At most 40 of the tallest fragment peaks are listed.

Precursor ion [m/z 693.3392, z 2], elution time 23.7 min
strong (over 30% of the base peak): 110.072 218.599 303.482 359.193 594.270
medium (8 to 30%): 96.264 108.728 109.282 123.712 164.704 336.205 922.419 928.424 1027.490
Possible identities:
- VVHQTM(ox)SEVPDK - very likely
Mods: oxidation on M6
Chemical formula: C58H96N16O21S
Intensity explained: 56%
Protein: Sorbitol dehydrogenase (Sord2, O96299)
Protein positions: 232-243
Taxon: Drosophila melanogaster
Residues the ladder does not order: T5-E8, P10-K12
Fragment ions:
359.193 → y3
922.419 → y8
594.270 → y10^2
336.205 → b3
928.424 → b8
1027.490 → b9
110.072 → imm(H)

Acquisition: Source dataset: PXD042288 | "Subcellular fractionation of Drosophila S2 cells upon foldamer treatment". Sample organism: Drosophila melanogaster. Experimental condition: material: cultured cells; medium: Schneider's Drosophila medium; time: 48 h. Proteolysis was carried out with trypsin. Mass spectrometer: Q Exactive HF. Fragmentation method: HCD.